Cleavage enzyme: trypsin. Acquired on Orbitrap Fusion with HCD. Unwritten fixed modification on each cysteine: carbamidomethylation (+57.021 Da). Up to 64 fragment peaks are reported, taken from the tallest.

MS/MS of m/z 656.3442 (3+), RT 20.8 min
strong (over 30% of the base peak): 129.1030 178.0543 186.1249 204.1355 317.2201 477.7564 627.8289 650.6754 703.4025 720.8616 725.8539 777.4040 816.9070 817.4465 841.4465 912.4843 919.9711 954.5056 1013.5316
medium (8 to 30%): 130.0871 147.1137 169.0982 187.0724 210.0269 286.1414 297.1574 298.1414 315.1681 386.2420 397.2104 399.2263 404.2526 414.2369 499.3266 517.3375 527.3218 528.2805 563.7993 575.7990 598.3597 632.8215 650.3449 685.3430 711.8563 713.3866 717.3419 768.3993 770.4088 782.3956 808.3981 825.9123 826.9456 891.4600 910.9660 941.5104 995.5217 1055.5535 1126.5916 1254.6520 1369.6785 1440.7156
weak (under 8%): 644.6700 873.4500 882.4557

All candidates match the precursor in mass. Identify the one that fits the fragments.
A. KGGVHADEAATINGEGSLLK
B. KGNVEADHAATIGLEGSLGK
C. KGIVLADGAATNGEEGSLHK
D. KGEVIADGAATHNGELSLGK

KGEVIADGAATHNGELSLGK, candidate D. Matches (b and y ions) = 11 for A, 14 for B, 5 for C and 40 for D.

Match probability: 99%
Assignments: 129.1030: y1-H2O, 130.0871: y1-NH3, 147.1137: y1, 169.0982: b2-NH3, 186.1249: b2, 187.0724: GE internal, 204.1355: y2, 286.1414: GEV internal, 297.1574: b3-H2O, 298.1414: b3-NH3, 315.1681: b3, 317.2201: y3, 386.2420: y4-H2O, 397.2104: b4-NH3, 399.2263: GEVI internal, 404.2526: y4, 414.2369: b4, 477.7564: y9++, 499.3266: y5-H2O, 517.3375: y5, 527.3218: b5, 528.2805: y10++, 563.7993: y11++, 575.7990: b12++, 598.3597: b6, 627.8289: y13++, 632.8215: b13++, 650.3449: p-H2O+++, 650.6754: p-NH3+++, 685.3430: y14++, 703.4025: y7, 711.8563: y15-H2O++, 713.3866: b7, 717.3419: b15-NH3++, 720.8616: y15++, 725.8539: b15++, 768.3993: y16-H2O++, 770.4088: b8, 777.4040: y16++, 782.3956: b16++, 816.9070: b17-H2O++, 817.4465: y8, 825.9123: b17++, 826.9456: y17++, 841.4465: b9, 873.4500: b18-H2O++, 882.4557: b18++, 891.4600: y18++, 910.9660: b19++, 912.4843: b10, 919.9711: y19++, 954.5056: y9, 995.5217: b11-H2O, 1013.5316: b11, 1055.5535: y10, 1126.5916: y11, 1254.6520: y13, 1369.6785: y14, 1440.7156: y15